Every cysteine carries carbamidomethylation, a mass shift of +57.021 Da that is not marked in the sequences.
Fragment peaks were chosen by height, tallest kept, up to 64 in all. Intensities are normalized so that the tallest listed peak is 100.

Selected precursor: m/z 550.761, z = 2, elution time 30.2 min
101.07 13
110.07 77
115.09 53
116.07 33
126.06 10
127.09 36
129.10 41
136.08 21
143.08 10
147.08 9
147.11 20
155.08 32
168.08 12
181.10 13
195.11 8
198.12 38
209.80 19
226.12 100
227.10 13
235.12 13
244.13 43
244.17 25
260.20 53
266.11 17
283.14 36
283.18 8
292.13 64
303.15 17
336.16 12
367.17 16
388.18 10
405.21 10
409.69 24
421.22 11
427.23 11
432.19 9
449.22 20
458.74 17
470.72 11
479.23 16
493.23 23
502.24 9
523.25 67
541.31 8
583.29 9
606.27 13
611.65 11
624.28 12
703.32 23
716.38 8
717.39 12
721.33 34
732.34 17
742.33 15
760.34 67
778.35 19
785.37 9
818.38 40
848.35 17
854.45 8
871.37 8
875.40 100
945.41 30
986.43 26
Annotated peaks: 116.07 y1, 367.17 y4, 624.28 y6, 721.33 y7, 818.38 y8, 409.69 y8^2, 875.40 y9, 502.24 y10^2, 226.12 b2, 283.14 b3, 493.23 b10^2, 235.12 y2-18, 986.43 y10-17, 266.11 b3-17, 198.12 a2, 606.27 internal PQ[+0.9840]QGGH, 101.07 immonium Q, 110.07 immonium H
Interpretation: PQGPPQ[+0.9840]QGGHP
Reliability: 0.50
Runners-up: PQGPPQQ[+0.9840]GGHP (0.50)
Positional isomers that this scan does not fully resolve.
Protein match: Salivary acidic proline-rich phosphoprotein 1/2 (PRH1, P02810)
Organism: Homo sapiens
Precursor neutral mass: 1099.507 Da

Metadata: Derived from Homo sapiens. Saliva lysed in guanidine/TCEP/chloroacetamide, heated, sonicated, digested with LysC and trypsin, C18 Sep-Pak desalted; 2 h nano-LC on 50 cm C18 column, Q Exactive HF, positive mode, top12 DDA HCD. Fragmentation method: HCD.